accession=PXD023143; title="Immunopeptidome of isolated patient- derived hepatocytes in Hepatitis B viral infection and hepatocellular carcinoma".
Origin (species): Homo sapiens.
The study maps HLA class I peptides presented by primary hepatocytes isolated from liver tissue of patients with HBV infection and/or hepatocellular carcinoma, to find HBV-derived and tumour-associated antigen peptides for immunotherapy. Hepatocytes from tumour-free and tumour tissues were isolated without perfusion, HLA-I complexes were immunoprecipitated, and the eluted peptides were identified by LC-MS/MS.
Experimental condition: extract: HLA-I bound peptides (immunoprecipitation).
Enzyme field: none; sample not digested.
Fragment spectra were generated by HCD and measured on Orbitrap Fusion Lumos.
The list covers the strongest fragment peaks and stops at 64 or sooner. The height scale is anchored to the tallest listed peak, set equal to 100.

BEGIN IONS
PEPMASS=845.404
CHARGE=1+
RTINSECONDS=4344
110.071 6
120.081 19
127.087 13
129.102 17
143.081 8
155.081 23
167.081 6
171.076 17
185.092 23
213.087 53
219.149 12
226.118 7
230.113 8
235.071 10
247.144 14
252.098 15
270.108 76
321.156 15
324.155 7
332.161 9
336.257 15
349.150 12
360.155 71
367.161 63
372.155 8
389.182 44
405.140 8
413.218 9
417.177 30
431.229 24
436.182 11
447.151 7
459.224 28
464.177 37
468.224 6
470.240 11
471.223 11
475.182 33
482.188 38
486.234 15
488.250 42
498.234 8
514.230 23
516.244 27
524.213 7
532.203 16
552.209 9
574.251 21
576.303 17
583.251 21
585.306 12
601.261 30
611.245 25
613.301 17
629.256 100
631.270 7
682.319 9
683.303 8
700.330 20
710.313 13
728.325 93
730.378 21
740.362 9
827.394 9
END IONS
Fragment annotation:
576.303,y5
730.378,y7 +PG
213.087,b2 +DP
270.108,b3 +G
367.161,b4 +P
482.188,b5 +D
629.256,b6 +F
728.325,b7 +V
349.150,b4-H2O
464.177,b5-H2O
611.245,b6-H2O
710.313,b7-H2O
185.092,a2
601.261,a6
700.330,a7
827.394,p-H2O
127.087,internal PG-CO
155.081,internal PG
219.149,internal FV-CO
247.144,internal FV
360.155,internal PDF
417.177,internal GPDF
459.224,internal PDFV
514.230,internal PGPDF
613.301,internal PGPDFV
120.081,imm. F
Rank 1: DPGPDFVV
Certainty: 0.99
Competing matches: none close
PTMs: none
Molecular formula: C39H56N8O13
Monoisotopic mass: 844.3967 Da
Explained intensity: 63%
Cleavages seen: 7 of 7
Neutral mass: 844.397 Da